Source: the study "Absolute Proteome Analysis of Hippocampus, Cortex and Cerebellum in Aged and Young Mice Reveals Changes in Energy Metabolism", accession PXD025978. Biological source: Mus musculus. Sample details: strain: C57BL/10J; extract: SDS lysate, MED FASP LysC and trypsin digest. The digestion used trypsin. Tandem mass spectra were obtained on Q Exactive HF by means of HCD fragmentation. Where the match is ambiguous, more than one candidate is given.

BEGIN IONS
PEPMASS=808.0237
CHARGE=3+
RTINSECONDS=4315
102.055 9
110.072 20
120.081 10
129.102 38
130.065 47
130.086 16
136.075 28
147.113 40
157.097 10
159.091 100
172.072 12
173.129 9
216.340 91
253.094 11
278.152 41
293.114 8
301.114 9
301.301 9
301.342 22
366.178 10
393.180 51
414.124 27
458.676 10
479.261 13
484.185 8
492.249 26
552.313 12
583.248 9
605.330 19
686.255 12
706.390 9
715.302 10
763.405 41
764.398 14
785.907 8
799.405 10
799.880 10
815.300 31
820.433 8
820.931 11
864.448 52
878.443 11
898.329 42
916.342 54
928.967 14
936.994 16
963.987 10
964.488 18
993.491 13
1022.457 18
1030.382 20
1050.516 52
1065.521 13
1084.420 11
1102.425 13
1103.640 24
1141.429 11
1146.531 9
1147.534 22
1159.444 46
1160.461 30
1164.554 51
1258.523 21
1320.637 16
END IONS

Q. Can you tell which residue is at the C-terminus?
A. Residue: lysine (K).

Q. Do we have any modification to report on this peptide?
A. No modifications to list.

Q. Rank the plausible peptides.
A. HTQESCETWGVNGETGTLVDMK, probability 99%

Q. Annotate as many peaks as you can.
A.
m/z 159.091: immonium W
m/z 916.342: b8
m/z 864.448: y8
m/z 1050.516: y10
m/z 1164.554: y11
m/z 393.180: y3
m/z 1159.444: b10
m/z 898.329: b8-H2O
m/z 763.405: y7
m/z 278.152: y2
m/z 147.113: y1
m/z 129.102: y1-H2O
m/z 815.300: b7
m/z 492.249: y4
m/z 1147.534: y11-NH3
m/z 1258.523: b11
m/z 110.072: immonium H
m/z 605.330: y5
m/z 130.086: y1-NH3
m/z 1320.637: y13
m/z 993.491: y9
m/z 1102.425: b9
m/z 686.255: b6
m/z 172.072: NG internal
m/z 1084.420: b9-H2O
m/z 1141.429: b10-H2O
m/z 157.097: GV internal
m/z 715.302: b13^2
m/z 458.676: b8^2
m/z 301.114: NGE internal
m/z 706.390: y6
m/z 102.055: immonium E
m/z 1146.531: y11-H2O
m/z 583.248: b5

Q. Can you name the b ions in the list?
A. b5, b6, b7, b8, b9, b10, b11 and b13.

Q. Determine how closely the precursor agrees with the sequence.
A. The calculated m/z equals 808.0265; accordingly, the error equals -3.5 ppm.

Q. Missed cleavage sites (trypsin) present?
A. None present.